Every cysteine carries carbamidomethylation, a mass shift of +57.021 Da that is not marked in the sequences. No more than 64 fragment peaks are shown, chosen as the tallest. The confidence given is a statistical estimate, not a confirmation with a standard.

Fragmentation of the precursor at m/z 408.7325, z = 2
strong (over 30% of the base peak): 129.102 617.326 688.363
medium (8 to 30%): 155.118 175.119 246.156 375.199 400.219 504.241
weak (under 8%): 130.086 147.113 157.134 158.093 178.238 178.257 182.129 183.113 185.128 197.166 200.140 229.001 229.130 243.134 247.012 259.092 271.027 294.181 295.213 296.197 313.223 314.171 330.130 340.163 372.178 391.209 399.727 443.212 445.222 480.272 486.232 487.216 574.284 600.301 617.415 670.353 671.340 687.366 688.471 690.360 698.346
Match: KALEEAR 99%
Calculated monoisotopic mass: 815.4501 Da | Backbone bonds with an ion: 6 of 6 | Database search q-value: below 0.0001 | Order not shown by the fragments: none
What each peak is: 157.134 internal-AL-CO, 158.093 y1-NH3, 175.119 y1, 182.129 b2-H2O, 183.113 b2-NH3, 185.128 internal-AL, 200.140 b2, 229.130 y2-NH3, 243.134 internal-LE, 246.156 y2, 259.092 internal-EE, 295.213 b3-H2O, 296.197 b3-NH3, 313.223 b3, 314.171 internal-ALE, 330.130 internal-EEA, 372.178 internal-LEE, 375.199 y3, 399.727 precursor-H2O²⁺, 400.219 precursor-NH3²⁺, 443.212 internal-ALEE, 486.232 y4-H2O, 487.216 y4-NH3, 504.241 y4, 600.301 y5-NH3, 617.326 y5, 670.353 y6-H2O, 671.340 y6-NH3, 688.363 y6

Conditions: Sample origin: Moorella thermoacetica ATCC 39073. Recorded for this sample: strain: ATCC 39073. Proteolytic enzyme: trypsin. Recorded with HCD fragmentation (instrument: Orbitrap Fusion Lumos).